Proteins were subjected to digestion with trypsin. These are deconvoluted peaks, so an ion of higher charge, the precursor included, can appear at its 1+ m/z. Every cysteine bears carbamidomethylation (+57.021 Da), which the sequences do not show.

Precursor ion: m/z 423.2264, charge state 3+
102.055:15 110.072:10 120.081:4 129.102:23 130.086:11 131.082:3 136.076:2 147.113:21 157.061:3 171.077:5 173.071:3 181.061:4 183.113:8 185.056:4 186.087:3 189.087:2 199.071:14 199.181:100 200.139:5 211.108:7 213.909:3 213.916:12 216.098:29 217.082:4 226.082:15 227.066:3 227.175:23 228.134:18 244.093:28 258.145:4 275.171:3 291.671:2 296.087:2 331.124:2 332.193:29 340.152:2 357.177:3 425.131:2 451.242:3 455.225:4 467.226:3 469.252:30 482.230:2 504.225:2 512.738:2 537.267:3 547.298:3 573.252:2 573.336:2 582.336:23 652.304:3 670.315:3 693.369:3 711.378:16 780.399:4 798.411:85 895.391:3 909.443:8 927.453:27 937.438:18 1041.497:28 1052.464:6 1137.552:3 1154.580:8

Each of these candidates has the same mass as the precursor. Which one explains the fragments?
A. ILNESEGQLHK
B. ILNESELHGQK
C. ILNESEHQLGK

Choice B, ILNESELHGQK. b and y ions with a match: 9 for A, 12 for B and 9 for C.

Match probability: 99%
Marked peaks: 102.055 [immonium E] | 110.072 [immonium H] | 129.102 [y1-H2O] | 130.086 [y1-NH3] | 147.113 [y1] | 186.087 [int(GQ)] | 189.087 [int(ES-CO)] | 199.071 [int(ES-H2O)] | 199.181 [a2] | 200.139 [int(LN-CO)] | 216.098 [int(NE-CO)] | 217.082 [int(ES)] | 226.082 [int(NE-H2O)] | 227.175 [b2] | 228.134 [int(LN)] | 244.093 [int(NE)] | 258.145 [y2-NH3] | 275.171 [y2] | 291.671 [y5^2+] | 331.124 [int(NES)] | 332.193 [y3] | 357.177 [int(LNE)] | 451.242 [y4-H2O] | 455.225 [y8-H2O^2+] | 467.226 [int(SELH)] | 469.252 [y4] | 512.738 [y9-NH3^2+] | 582.336 [y5] | 693.369 [y6-H2O] | 711.378 [y6] | 780.399 [y7-H2O] | 798.411 [y7] | 909.443 [y8-H2O] | 927.453 [y8] | 1041.497 [y9] | 1137.552 [y10-NH3] | 1154.580 [y10]